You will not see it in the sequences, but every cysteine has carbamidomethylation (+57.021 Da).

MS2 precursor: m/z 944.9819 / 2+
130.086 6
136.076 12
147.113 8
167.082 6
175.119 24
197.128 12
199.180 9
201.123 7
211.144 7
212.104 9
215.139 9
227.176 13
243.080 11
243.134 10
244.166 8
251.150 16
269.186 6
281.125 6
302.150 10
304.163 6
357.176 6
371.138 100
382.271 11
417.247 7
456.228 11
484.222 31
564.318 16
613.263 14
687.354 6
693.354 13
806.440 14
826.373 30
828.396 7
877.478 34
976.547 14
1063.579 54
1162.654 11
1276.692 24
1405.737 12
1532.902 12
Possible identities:
1) (pyro)-QMQLENVSVALEFLER - 0.99
Modifications: cyclisation to pyroglutamate on the N-terminus; Bond coverage: 14 of 15
Peak labels: 175.119 is y1+; 215.139 is internal LE-CO; 243.080 is b2+; 243.134 is internal LE; 304.163 is y2+; 357.176 is internal LEN; 371.138 is b3+; 417.247 is y3+; 456.228 is a4+; 484.222 is b4+; 564.318 is y4+; 613.263 is b5+; 693.354 is y5+; 806.440 is y6+; 826.373 is b7+; 877.478 is y7+; 976.547 is y8+; 1063.579 is y9+; 1162.654 is y10+; 1276.692 is y11+; 1405.737 is y12+

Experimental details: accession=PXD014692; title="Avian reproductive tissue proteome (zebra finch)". Sample species: Taeniopygia guttata. Recorded for this sample: run type: fraction series; extract: RIPA buffer protein extract, SDS-PAGE in-gel tryptic digest. enzyme=trypsin. For these measurements the instrument was Q Exactive and fragmentation was done by HCD.